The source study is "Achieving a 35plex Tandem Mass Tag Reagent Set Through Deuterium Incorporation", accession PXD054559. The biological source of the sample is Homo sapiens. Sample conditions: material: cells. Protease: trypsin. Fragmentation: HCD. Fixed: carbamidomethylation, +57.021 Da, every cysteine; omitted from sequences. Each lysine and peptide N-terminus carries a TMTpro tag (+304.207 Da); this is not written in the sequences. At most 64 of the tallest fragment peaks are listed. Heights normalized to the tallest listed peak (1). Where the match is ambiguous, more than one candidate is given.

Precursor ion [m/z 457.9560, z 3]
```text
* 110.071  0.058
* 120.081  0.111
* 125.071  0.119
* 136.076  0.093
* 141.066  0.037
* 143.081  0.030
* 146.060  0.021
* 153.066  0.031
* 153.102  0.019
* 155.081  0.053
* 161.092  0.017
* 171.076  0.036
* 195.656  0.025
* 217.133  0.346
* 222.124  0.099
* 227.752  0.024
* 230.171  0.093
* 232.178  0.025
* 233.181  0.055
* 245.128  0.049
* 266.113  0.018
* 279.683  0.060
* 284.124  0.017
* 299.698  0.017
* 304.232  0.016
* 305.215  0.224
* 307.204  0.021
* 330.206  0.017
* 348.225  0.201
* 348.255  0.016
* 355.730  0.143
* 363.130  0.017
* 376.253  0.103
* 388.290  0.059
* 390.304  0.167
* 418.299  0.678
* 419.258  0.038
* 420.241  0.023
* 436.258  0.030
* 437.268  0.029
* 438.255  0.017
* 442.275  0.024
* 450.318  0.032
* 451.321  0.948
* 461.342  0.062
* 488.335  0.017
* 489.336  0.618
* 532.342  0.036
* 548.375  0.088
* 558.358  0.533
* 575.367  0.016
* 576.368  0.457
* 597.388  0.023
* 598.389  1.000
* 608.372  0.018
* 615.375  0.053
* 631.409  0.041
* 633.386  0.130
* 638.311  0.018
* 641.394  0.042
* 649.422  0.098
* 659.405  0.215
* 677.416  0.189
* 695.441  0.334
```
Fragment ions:
  451.321 y1 +K
  598.389 y2 +F
  299.698 y2^2+
  695.441 y3 +P
  348.225 y3^2+
  418.299 b1 +L
  489.336 b2 +A
  576.368 b3 +S
  677.416 b4 +T
  558.358 b3-18
  659.405 b4-18
  390.304 a1
  461.342 a2
  548.375 a3
  649.422 a4
  217.133 internal PF-28
  245.128 internal PF
  120.081 imm(F)
  305.215 tag ion
Interpretation: LASTPFK (fairly confident, 95%)
Formula: C52[13C]14H108N10[15N]4O16 | Explained intensity: 77% | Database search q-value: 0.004 | From protein: Lamina-associated polypeptide 2, isoform alpha (TMPO, P42166) | Protein positions: 668-674